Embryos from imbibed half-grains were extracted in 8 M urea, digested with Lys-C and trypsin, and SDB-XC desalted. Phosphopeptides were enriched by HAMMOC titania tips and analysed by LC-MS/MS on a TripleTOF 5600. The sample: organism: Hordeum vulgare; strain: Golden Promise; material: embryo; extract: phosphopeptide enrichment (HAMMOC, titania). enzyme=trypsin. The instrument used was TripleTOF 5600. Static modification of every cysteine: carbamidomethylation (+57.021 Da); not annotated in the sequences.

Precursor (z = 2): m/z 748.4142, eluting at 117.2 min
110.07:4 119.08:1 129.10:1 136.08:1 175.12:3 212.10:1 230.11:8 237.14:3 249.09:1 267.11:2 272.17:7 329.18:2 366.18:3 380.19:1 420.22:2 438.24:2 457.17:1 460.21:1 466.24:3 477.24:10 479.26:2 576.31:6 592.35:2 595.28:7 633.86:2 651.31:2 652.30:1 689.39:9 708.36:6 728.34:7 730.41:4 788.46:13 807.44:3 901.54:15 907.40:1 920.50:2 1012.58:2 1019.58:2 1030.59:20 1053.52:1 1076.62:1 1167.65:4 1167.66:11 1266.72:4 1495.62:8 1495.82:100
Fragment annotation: y1 +R at 175.12 | y4 +GST at 420.22 | y5 +G at 477.24 | y6 +V at 576.31 | y7 +L at 689.39 | y8 +V at 788.46 | y9 +I at 901.54 | y10 +E at 1030.59 | y11 +H at 1167.65 | y12 +V at 1266.72 | y12²⁺ at 633.86 | b2 +TQ at 230.11 | b3 +V at 329.18 | b4 +H at 466.24 | b5 +E at 595.28 | b6 +I at 708.36 | b7 +V at 807.44 | b9 +LV at 1019.58 | b10 +G at 1076.62 | y5-NH3 at 460.21 | y10-H2O at 1012.58 | b2-H2O at 212.10 | a4 at 438.24 | precursor at 1495.82 | VH internal at 237.14 | HE internal at 267.11 | VHE internal at 366.18 | HEI internal at 380.19 | VHEI internal at 479.26 | Imm-H at 110.07
Best candidate: TQVHEIVLVGGSTR
Confidence: almost certain, 99%
Mods: none | Elemental formula: C64H110N20O21 | Precursor mass error: -1.1 ppm | Matched intensity: 82% | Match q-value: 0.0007 | Neutral mass: 1494.814 Da